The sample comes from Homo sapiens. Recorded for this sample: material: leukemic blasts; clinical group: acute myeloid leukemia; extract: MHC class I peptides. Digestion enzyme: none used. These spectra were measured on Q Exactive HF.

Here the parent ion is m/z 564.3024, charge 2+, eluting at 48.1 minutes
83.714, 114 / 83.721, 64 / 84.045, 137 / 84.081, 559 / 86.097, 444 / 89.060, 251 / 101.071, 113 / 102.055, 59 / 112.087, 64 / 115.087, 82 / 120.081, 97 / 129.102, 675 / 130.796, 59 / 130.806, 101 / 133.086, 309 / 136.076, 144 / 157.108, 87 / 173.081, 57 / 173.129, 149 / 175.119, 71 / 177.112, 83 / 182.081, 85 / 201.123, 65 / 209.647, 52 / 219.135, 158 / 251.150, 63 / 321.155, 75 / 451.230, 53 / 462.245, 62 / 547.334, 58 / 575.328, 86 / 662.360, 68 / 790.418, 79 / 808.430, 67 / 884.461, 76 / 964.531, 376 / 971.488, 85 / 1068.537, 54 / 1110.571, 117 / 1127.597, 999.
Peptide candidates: {"RSAFLSQRY": "99%"}
PTMs: none
Molecular formula: C50H78N16O14
Calculated monoisotopic mass: 1126.5883 Da
Precursor mass error: +1.7 ppm
Share of listed intensity explained: 42%
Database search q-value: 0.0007
Source protein: Nuclear pore complex protein Nup214 (NUP214, P35658)
Measured neutral mass: 1126.590 Da
Marked peaks:
precursor	1127.597
imm. L/I	86.097
imm. Y	136.076
imm. Q-NH3	84.045
imm. Q	101.071
imm. F	120.081
b5	575.328
y8	971.488
y1	182.081
b7	790.418
y7	884.461
y2-NH3	321.155
b6	662.360
imm. R-NH3	112.087
b4	462.245
a5	547.334